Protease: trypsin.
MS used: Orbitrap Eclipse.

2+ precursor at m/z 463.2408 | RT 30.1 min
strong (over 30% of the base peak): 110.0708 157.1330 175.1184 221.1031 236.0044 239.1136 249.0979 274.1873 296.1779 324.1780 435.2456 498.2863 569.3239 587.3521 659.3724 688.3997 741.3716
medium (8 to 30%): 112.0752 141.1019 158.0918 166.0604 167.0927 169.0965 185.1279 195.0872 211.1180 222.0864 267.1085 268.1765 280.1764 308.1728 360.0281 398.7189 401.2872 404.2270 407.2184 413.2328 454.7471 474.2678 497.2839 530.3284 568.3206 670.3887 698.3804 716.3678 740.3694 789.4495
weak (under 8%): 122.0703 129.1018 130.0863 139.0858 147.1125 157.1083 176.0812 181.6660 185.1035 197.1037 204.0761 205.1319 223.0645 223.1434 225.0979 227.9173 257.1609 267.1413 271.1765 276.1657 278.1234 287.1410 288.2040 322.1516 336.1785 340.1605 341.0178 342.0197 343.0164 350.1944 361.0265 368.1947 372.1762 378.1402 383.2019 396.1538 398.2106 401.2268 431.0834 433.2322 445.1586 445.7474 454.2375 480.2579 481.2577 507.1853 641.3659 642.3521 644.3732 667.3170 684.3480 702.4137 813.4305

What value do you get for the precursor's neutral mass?
Result 924.467 Da; calc: (m/z − 1.00728) × 2.

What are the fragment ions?
a2 = 239.1136 | y5 = 659.3724 | immonium H = 110.0708 | y1 = 175.1184 | b2-H2O = 249.0979 | y6^2 = 398.7189 | y4 = 530.3284 | b2 = 267.1085 | y3 = 401.2872 | y1-NH3 = 158.0918 | y2-NH3 = 271.1765 | y5-H2O = 641.3659 | y2 = 288.2040 | parent-H2O^2 = 454.2375 | b4-H2O = 507.1853 | b3-H2O = 378.1402 | y1-H2O = 157.1083 | b3 = 396.1538 | y5-NH3 = 642.3521 | int EEI = 372.1762

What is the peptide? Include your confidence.
EHEEIIR
ID confidence: 0.99
Competing matches: none

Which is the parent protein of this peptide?
Methyl-branched alkylpyrone synthesis polyketide synthase-like Pks11 (pks11, P9WPF3), residues 33 to 39.